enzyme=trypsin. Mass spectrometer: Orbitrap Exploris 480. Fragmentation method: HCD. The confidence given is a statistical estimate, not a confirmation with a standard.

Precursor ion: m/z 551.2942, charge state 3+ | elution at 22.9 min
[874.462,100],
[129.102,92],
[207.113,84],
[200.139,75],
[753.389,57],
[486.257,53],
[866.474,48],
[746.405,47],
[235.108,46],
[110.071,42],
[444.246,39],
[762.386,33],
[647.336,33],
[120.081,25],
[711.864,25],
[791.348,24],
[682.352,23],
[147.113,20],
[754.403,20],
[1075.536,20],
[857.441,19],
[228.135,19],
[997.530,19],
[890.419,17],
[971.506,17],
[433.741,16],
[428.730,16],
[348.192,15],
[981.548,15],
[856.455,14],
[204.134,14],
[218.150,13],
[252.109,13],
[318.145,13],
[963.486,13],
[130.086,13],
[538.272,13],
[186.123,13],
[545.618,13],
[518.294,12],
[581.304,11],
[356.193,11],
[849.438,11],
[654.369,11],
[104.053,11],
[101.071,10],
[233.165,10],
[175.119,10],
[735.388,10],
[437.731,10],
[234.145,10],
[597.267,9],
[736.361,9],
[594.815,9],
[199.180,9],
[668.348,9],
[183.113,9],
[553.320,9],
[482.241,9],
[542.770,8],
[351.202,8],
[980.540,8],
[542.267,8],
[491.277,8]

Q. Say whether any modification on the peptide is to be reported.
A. No modifications to list.

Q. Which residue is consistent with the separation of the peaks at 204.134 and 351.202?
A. The difference is 147.068, which corresponds to phenylalanine (F), residue mass 147.068.

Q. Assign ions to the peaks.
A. 147.113 y1, 204.134 y2, 351.202 y3, 482.241 y4, 597.267 y5, 791.348 y7, 890.419 y8, 1075.536 y10, 538.272 y10 2+, 594.815 y11 2+, 668.348 y12 2+, 711.864 y13 2+, 762.386 y14 2+, 753.389 b14 2+, 129.102 y1-H2O, 130.086 y1-NH3, 186.123 y2-H2O, 545.618 prec-NH3 3+, 348.192 internal-SFI, 104.053 immonium M, 110.071 immonium H, 120.081 immonium F

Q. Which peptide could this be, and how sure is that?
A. KTSFIGKVGHDMFGK, 99%